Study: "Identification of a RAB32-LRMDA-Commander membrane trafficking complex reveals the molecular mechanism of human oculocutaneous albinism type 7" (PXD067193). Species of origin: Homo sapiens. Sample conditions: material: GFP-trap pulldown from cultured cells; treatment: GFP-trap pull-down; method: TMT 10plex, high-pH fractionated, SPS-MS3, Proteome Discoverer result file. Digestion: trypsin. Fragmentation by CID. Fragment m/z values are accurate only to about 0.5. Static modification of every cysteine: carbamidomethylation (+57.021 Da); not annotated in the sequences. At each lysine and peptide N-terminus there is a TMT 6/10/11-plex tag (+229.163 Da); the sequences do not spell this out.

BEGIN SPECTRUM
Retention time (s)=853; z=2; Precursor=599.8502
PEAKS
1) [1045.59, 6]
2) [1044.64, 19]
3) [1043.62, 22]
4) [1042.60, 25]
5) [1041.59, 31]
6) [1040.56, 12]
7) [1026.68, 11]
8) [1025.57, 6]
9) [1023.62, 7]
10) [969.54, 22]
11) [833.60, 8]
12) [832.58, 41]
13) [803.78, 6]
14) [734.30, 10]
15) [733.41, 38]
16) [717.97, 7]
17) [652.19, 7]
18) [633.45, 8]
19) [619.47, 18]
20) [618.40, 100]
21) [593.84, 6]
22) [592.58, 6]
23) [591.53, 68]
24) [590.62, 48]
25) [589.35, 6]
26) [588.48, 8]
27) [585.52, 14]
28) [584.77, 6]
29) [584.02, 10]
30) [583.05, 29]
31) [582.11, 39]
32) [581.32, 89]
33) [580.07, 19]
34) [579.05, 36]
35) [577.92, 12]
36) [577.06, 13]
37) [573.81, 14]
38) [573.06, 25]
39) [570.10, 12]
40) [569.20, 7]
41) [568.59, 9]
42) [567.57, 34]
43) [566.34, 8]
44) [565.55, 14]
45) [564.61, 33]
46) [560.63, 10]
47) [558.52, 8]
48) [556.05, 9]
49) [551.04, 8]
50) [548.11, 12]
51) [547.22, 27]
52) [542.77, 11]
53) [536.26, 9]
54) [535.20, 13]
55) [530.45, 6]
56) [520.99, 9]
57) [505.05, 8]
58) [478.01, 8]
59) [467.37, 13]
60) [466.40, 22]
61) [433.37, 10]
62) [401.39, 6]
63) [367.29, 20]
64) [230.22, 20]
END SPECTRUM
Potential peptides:
1) HVDANGK 0.98
Molecular formula: C46[13C]8H89N13[15N]2O15; Share of listed intensity explained: 37%; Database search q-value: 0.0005; Taxon: Homo sapiens; Observed mass: 1197.686 Da
Peak identities:
y2 433.37
y3 547.22
y4 618.40
y5 733.41
y6 832.58
b1 367.29
b2 466.40
b3 581.32
y3-NH3 530.45
p-H2O^2+ 590.62
y3 13C 548.11
y4 13C 619.47
y5 13C 734.30
y6 13C 833.60